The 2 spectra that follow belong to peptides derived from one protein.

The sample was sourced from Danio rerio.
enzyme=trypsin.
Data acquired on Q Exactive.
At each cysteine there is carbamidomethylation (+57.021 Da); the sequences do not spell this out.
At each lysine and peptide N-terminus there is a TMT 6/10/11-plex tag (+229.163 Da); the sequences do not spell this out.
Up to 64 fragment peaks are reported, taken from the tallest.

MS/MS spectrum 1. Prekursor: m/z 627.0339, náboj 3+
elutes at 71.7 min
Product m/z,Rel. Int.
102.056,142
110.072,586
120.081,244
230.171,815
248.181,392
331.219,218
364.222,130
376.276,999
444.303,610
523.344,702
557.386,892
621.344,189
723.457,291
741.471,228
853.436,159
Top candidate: TLLPSLEASSQFK
Match probability: 99%
Fragment annotation: 102.06 = E immonium | 120.08 = F immonium | 230.17 = whole tag | 331.22 = b1 | 376.28 = y1 | 444.30 = b2 | 523.34 = y2 | 557.39 = b3 | 723.46 = b5-H2O | 741.47 = b5

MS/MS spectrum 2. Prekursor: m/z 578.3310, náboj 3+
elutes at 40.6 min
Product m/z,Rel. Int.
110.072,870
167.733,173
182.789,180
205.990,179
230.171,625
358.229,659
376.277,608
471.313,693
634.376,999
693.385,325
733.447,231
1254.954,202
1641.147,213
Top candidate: QLYVLGHDAMK
Match probability: 99%
Fragment annotation: 110.07 = H immonium | 230.17 = whole tag | 358.23 = b1 | 376.28 = y1 | 471.31 = b2 | 634.38 = b3 | 693.39 = y4 | 733.45 = b4

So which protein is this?
E1 ubiquitin-activating enzyme (uba1, A0A8M2B975).

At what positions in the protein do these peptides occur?
QLYVLGHDAMK (58-68), TLLPSLEASSQFK (831-843).

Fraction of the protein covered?
Coverage = 24/1058 residues = 2%.